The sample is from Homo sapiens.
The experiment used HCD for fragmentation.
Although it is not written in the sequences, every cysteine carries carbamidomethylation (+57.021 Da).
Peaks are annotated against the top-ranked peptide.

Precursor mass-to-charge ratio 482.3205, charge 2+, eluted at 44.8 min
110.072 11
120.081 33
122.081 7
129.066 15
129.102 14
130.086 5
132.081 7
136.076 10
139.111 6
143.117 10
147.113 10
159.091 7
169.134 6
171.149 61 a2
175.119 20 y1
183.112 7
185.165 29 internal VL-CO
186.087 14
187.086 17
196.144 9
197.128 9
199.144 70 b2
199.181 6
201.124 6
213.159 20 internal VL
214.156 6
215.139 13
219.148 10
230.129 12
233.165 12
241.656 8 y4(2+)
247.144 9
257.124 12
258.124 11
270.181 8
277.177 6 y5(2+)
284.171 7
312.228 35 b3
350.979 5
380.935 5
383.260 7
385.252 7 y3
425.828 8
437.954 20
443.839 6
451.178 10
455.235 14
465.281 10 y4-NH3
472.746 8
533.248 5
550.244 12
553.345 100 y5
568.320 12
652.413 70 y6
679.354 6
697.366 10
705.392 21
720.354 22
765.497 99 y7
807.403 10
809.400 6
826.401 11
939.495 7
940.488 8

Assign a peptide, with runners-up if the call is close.
VVLVAPPLR 0.99

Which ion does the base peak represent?
The peak at m/z 553.345 belongs to y5, i.e. the last 5 residues (APPLR), charge 1+.